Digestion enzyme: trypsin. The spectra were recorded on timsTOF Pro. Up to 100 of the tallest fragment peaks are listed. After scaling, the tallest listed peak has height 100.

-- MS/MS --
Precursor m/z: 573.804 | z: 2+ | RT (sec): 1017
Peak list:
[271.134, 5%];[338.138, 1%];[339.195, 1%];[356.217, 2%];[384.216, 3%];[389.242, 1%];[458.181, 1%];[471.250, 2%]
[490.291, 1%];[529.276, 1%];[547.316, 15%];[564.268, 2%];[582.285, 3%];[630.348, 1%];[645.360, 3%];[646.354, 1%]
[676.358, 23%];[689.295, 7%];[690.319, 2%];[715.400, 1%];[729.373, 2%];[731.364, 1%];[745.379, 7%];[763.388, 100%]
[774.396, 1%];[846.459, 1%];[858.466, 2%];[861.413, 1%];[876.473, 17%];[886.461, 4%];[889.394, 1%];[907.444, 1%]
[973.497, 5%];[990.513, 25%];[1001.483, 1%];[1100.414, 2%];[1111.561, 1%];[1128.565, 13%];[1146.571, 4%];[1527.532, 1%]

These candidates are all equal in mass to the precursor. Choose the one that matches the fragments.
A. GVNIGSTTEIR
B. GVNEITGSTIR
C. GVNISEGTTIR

C: GVNISEGTTIR.

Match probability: 0.99
Assigned peaks:
763.39  y7
990.51  y9
676.36  y6
876.47  y8
547.32  y5
745.38  y7-18
973.50  y9-17
271.13  b3
582.29  b6-18
384.22  b4
858.47  y8-18
471.25  b5
490.29  y4
389.24  y3